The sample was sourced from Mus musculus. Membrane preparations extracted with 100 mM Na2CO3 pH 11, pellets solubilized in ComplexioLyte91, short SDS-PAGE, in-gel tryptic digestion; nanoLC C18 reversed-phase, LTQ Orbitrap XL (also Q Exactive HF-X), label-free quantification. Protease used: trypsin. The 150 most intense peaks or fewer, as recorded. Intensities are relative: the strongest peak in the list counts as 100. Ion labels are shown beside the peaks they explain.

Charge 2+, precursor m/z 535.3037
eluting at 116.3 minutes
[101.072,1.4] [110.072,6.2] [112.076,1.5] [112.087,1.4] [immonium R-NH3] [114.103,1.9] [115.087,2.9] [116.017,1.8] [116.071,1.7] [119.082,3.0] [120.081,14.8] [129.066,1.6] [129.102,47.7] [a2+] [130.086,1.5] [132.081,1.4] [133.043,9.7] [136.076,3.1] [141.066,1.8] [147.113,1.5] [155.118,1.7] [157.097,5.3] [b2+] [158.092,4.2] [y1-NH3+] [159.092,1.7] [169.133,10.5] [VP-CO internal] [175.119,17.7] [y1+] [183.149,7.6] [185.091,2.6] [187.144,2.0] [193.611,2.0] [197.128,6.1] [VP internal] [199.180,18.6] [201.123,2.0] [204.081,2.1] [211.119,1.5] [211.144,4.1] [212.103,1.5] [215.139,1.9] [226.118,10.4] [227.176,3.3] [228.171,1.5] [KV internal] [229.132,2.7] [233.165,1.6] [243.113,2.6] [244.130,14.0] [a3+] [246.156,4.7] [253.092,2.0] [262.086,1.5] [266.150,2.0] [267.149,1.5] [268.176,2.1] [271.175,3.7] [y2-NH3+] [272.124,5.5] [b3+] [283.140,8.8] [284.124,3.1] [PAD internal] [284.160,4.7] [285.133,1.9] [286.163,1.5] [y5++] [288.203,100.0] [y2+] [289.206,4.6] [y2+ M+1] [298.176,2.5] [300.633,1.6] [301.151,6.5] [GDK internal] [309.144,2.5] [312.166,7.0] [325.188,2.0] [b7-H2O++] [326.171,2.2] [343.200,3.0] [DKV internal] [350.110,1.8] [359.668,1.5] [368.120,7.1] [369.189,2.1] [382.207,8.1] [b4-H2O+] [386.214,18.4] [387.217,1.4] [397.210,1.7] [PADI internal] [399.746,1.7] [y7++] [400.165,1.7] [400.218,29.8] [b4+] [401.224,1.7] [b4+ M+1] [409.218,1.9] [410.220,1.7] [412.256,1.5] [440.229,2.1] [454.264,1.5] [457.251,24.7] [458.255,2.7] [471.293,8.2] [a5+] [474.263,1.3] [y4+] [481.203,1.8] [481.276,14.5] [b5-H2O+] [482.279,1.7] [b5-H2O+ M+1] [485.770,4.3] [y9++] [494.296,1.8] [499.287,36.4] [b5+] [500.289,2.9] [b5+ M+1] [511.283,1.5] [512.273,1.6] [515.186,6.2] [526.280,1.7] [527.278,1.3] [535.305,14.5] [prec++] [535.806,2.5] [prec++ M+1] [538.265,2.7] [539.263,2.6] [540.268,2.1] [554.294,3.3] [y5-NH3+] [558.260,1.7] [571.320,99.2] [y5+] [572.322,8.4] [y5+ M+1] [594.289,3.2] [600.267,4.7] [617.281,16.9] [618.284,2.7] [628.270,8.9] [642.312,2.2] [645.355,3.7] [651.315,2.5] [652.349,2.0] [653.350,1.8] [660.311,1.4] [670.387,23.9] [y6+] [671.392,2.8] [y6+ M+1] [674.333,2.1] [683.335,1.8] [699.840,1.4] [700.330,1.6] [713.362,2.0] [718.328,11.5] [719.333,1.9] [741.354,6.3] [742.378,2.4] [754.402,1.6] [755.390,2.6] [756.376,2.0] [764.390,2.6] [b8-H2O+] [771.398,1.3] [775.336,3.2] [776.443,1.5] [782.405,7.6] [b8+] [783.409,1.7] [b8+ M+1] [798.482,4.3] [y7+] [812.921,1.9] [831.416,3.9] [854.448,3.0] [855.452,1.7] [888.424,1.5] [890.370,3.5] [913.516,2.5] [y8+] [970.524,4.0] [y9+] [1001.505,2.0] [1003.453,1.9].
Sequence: VGDKVPADIR 50%; alternatively VGDKVPADLR 50%
I/L variants: identical fragment masses.
Neutral mass: 1068.593 Da